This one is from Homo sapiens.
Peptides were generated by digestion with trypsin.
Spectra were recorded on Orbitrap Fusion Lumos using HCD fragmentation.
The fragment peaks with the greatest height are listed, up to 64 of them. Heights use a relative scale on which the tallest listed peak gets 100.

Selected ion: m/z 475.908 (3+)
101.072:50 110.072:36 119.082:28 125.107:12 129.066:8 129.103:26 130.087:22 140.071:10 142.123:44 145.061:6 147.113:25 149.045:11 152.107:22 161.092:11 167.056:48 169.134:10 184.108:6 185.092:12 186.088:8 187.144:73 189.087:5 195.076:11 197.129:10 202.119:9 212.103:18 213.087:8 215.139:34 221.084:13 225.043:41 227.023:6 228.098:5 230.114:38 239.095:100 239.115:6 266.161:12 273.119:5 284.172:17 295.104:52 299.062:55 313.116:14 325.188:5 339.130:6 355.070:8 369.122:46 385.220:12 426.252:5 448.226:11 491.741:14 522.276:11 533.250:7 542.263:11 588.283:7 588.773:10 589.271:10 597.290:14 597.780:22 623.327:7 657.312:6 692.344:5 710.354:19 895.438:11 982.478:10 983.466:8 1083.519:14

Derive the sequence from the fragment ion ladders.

The precursor at m/z 475.908, charge 3+, has a neutral mass of 1424.702 Da.

y ions: C-terminus first, starting mass water plus a proton (19.018):
y1 147.113: +128.095 = K
y2 284.172: +137.059 = H
y3 385.220: +101.048 = T
y4 522.276: +137.056 = H
y5 623.327: +101.051 = T
y6 710.354: +87.027 = S
y8 895.438: +185.084 = perhaps A + N, or G + Q (order unknown)
y9 982.478: +87.040 = S
y10 1083.519: +101.041 = T
Step from the last y ion to MH+: 342.19 = perhaps R + W (order unknown)

Together the steps give <gap 342.19>TS<gap 185.084>STHTHK, with each open stretch written as its mass.

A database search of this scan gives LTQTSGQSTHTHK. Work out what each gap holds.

Gap 342.19 -> LTQ (342.190)
Gap 185.084 -> GQ (185.080)
Whole peptide: calculated 1424.701 Da, measured 1424.702.

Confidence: near certain, 99%
Matched peaks: 101.072 -> Imm-Q, 110.072 -> Imm-H, 129.103 -> y1-H2O, 130.087 -> y1-NH3, 147.113 -> y1, 184.108 -> y3-H2O^2+, 187.144 -> a2, 197.129 -> b2-H2O, 215.139 -> b2, 266.161 -> y2-H2O, 273.119 -> int(SGQ), 284.172 -> y2, 325.188 -> b3-H2O, 385.220 -> y3, 448.226 -> y8^2+, 491.741 -> y9^2+, 522.276 -> y4, 542.263 -> y10^2+, 597.290 -> y11-H2O^2+, 597.780 -> y11-NH3^2+, 623.327 -> y5, 692.344 -> y6-H2O, 710.354 -> y6, 895.438 -> y8, 982.478 -> y9, 1083.519 -> y10